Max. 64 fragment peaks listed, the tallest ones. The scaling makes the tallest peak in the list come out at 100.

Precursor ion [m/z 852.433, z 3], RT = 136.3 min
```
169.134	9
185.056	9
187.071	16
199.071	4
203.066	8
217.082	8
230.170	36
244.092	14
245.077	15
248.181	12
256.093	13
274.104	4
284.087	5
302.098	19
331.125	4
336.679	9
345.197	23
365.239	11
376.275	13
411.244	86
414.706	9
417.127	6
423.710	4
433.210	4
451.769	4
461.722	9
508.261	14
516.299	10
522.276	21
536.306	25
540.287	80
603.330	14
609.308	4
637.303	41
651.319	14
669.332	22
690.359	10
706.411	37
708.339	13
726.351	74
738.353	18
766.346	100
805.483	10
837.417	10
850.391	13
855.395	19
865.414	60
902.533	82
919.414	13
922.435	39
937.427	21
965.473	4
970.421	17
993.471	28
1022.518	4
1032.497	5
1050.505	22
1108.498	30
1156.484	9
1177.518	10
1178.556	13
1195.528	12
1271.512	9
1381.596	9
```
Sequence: (+229.16)-SQASSC(+57.02)SLQSSDSVPVGLC(+57.02)K(+229.16)
Match probability: 99%
Alternative assignments: none
Elemental formula: C99[13C]8H181N27[15N]2O38S2; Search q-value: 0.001; Protein match: Fetuin-B (FETUB, Q9UGM5); Location: 219-238; Measured neutral mass: 2554.277 Da
Explained peaks:
376.275	y(1)
536.306	y(2)
706.411	y(4)
805.483	y(5)
902.533	y(6)
451.769	y(6)^2+
516.299	b(3)
603.330	b(4)
690.359	b(5)
850.391	b(6)
937.427	b(7)
1050.505	b(8)
1178.556	b(9)
345.197	y(4)-NH3^2+
919.414	b(7)-H2O
1032.497	b(8)-H2O
1022.518	a(8)
230.170	tag ion

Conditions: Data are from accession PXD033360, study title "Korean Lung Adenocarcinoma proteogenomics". Organism: Homo sapiens. The sample: material: lung tissue; clinical group: never-smoker lung adenocarcinoma without EGFR or ALK alteration; extract: tryptic peptides, high-pH reversed-phase fraction, global proteome; fraction: 16. Digestion protease: trypsin. The instrument was Q Exactive, and the fragmentation method was HCD.